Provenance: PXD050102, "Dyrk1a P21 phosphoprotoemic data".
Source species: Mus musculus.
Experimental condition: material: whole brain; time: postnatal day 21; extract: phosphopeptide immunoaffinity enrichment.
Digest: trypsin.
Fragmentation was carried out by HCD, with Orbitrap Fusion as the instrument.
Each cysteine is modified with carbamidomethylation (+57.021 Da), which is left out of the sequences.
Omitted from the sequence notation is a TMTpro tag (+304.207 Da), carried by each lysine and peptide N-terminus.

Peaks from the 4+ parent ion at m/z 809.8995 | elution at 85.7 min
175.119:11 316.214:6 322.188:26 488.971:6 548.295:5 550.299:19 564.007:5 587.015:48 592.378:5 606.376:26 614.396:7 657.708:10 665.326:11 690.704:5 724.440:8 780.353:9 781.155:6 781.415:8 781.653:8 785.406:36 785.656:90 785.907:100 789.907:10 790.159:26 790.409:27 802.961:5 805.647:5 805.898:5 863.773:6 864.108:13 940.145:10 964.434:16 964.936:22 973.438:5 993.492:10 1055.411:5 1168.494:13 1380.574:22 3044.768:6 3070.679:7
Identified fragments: y1 175.119, b3(2+) 316.214, y2 322.188, b10(3+) 488.971, y4 550.299, b12(3+) 564.007, b8(2+) 606.376, b3-NH3 614.396, y5 665.326, b10-NH3(2+) 724.440, y6 780.353, prec-H3PO4(4+) 785.406, prec-H3PO4(4+) 13C 785.656, prec-H3PO4(4+) 13C2 785.907, prec-NH3(4+) 805.647, prec-NH3(4+) 13C 805.898, y16-H3PO4(2+) 964.434, y16-H3PO4(2+) 13C 964.936, y8 1055.411, y9 1168.494, y11 1380.574
Peptide: VARPQILEPRPQS(ph)PDLCDDDVEFR, probability 99%
Chemical formula: C130[13C]7H220N37[15N]2O47PS; Precursor error: +1.0 ppm; Intensity explained: 67%; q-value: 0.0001; Source protein: Septin-4 (Septin4, P28661); Location: 56-79; Species: Mus musculus